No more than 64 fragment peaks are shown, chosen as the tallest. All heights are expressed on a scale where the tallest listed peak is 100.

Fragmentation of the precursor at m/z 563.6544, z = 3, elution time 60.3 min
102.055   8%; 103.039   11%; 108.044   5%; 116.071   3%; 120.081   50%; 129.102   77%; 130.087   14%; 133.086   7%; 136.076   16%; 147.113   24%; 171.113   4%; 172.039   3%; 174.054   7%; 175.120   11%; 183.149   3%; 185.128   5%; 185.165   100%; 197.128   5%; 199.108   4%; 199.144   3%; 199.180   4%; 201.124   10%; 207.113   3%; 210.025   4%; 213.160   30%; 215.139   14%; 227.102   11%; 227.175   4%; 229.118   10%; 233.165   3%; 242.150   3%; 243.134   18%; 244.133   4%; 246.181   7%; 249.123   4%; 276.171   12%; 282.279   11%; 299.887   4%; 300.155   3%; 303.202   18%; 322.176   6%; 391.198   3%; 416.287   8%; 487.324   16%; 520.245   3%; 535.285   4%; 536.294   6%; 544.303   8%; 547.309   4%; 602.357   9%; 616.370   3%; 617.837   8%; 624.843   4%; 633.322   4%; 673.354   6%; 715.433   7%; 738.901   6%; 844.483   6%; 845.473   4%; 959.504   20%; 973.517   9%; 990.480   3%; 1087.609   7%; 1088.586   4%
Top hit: QLDNYVKILEGLGVK (99%)
Elemental formula: C77H129N19O23; Calculated monoisotopic mass: 1687.9509 Da; Share of listed intensity explained: 27%; Cleavages seen: 7 of 14; Peptide ends: one end was not made by the enzyme; Order not fixed by the main ion series: Q1-L2, D3-I8, E10-G11
Peaks accounted for: 147.11 y1; 246.18 y2; 303.20 y3; 416.29 y4; 715.43 y7; 242.15 b2; 1087.61 b9; 129.10 y1-H2O; 130.09 y1-NH3; 102.06 immonium E; 136.08 immonium Y

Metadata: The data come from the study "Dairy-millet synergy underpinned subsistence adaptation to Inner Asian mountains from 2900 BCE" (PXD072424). The digestion used trypsin. Acquired on Q Exactive HF.